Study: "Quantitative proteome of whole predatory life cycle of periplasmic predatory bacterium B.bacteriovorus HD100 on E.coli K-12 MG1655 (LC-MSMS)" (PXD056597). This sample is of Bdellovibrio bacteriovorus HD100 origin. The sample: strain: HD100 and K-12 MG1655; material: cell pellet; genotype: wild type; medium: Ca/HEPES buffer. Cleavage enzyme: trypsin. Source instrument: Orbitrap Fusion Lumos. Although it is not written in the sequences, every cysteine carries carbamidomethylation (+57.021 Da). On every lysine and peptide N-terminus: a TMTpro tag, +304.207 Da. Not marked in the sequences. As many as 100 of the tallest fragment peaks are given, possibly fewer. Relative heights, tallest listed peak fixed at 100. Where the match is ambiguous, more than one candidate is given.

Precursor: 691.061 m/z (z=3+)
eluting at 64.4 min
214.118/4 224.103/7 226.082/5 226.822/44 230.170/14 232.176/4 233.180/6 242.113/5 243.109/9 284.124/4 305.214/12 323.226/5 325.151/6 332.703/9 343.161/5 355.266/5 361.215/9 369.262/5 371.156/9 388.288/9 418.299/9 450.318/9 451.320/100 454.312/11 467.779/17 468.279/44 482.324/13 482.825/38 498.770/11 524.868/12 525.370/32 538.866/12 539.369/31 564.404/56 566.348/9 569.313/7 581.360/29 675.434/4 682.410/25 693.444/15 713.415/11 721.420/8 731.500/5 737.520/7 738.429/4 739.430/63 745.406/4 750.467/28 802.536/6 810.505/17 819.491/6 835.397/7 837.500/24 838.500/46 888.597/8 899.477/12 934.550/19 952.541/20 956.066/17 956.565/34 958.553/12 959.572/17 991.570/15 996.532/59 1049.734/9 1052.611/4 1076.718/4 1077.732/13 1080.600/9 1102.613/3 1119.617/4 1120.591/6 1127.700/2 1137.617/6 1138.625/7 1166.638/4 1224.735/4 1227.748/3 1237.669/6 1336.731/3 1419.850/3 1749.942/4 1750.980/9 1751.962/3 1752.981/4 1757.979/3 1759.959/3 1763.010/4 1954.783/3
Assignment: YLTGVNQGPSGELK (confidence 99%)
Modified residues: only the fixed ones | Molecular formula: C80[13C]14H153N19[15N]4O28 | Calculated mass: 2070.1607 Da | Backbone bonds with an ion: 13 of 13 | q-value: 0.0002 | Precursor neutral mass: 2070.161 Da | Order taken from the database: none
Labelled peaks:
214.118 internal VN
224.103 internal GPS-H2O
242.113 internal GPS
243.109 internal NQ
305.214 tag ion
371.156 internal PSGE
451.320 y1
467.779 y6++
468.279 b1
564.404 y2
581.360 b2
675.434 y3-H2O
682.410 b3
693.444 y3
721.420 b4-H2O
739.430 b4
750.467 y4
810.505 a5
819.491 y5-H2O
837.500 y5
838.500 b5
934.550 y6
952.541 b6
991.570 y7
1052.611 a7
1080.600 b7
1102.613 y8-NH3
1120.591 b8-NH3
1137.617 b8
1138.625 b8 isotope
Probably mixed in: KVAGIPGEFDK, charge 3, m/z 691.76; its peaks: y2 566.348, y3 713.415, y5 899.477, y6 996.532, b5 1077.732, y8 1166.638, y9 1237.669